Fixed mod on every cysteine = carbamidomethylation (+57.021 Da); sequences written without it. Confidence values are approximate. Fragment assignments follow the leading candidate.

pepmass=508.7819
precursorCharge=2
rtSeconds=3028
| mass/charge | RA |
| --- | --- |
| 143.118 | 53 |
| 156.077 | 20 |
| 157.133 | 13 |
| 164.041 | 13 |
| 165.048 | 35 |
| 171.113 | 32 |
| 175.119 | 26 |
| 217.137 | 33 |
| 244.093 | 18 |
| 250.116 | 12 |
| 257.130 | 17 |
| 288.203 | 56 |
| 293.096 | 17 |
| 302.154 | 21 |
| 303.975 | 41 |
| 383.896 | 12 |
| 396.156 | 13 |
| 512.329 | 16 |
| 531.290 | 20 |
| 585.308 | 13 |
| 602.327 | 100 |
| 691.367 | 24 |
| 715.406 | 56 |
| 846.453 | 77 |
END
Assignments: y1 (175.119), y2 (288.203), y4 (531.290), y5 (602.327), y6 (715.406), y7 (846.453), b2 (171.113), b3 (302.154), a2 (143.118), int. QD (244.093)
Possible identities:
1) AVMLAQDIR (near certain)
Theoretical neutral mass: 1015.5485 Da
Error: +0.8 ppm
Matched intensity: 62%
Backbone bonds with an ion: 6 of 8
Source protein: Villin-like protein isoform X1 (vill, A0A8M9P642)
Position in protein: 247-255
Organism: Danio rerio

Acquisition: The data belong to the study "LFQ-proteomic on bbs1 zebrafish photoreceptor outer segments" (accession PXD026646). The sample was taken from Danio rerio. Outer segments isolated from dissected retinae, sucrose gradient enrichment, iST kit digestion (trypsin), iRT spike-in; nanoLC C18 (M-Class) on Q Exactive HF-X, DDA top20 HCD, label-free quantification. Proteins were cut into peptides with trypsin. Fragmentation type: HCD.